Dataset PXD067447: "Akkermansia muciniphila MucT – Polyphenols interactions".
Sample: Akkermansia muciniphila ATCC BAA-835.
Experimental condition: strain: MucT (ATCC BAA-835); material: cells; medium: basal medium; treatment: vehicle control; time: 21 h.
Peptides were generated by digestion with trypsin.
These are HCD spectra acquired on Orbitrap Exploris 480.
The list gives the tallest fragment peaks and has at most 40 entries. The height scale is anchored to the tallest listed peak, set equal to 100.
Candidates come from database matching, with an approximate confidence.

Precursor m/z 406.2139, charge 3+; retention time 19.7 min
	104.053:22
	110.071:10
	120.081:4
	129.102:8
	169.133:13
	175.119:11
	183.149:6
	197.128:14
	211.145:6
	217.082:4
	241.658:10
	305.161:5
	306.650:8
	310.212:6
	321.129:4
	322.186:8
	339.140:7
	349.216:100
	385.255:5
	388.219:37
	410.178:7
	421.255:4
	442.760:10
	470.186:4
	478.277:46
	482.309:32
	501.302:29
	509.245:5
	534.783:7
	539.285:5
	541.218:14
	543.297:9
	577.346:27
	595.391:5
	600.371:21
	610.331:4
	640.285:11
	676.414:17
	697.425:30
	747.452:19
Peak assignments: y(1) +R at 175.119; y(2) +F at 322.186; y(3) +V at 421.255; y(4) +G at 478.277; y(5) +V at 577.346; y(6) +V at 676.414; y(7) +A at 747.452; y(8)++ +H at 442.760; y(10)++ +SN at 543.297; b(4) at 470.186; b(5) +A at 541.218; b(6) +V at 640.285; y(2)-NH3 at 305.161; y(10)-NH3++ at 534.783; internal SNH-H2O at 321.129; internal SNH at 339.140; internal SNHA at 410.178; M immonium at 104.053; H immonium at 110.071; F immonium at 120.081
Putative peptide: MSNHAVVGVFR [near certain, 99%]
Modified residues: none | Precursor mass error: +1.3 ppm | Share of listed intensity explained: 42% | Cleavages seen: 9 of 10 | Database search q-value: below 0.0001 | Observed mass: 1215.620 Da | Residues the ladder does not order: S2-N3
Further peaks fit a co-eluting peptide: IPVLPSGK (2+, m/z 405.76): b(2) at 211.145; b(3) at 310.212; y(4) at 388.219; y(5) at 501.302; y(6) at 600.371; y(7) at 697.425